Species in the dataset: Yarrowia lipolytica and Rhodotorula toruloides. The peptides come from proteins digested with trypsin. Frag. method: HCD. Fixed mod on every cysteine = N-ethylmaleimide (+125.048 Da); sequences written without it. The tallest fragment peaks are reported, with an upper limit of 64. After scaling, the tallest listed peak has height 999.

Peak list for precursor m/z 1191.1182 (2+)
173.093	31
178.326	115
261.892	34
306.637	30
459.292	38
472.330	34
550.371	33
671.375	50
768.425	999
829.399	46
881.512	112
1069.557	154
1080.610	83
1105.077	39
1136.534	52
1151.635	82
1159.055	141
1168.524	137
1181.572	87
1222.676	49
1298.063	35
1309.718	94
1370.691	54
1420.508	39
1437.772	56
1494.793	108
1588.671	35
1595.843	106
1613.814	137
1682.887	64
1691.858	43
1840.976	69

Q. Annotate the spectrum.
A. b2 = 173.093; y4 = 459.292; y6 = 671.375; y7 = 768.425; y8 = 881.512; y23(2+) = 1069.557; y10 = 1080.610; y24(2+) = 1105.077; y11 = 1151.635; y12 = 1222.676; y13 = 1309.718; y15 = 1437.772; y16 = 1494.793; y17 = 1595.843; b19 = 1613.814; y18 = 1682.887

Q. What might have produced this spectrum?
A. TAAPSLSASTGGASAAAQLPPDALQK (confidence 99%)

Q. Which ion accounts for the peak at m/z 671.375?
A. At m/z 671.375 the ion is y6, which denotes the last 6 residues (PDALQK), charge 1+.

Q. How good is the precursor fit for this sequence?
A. Calc. m/z 1191.1190, error -0.7 ppm.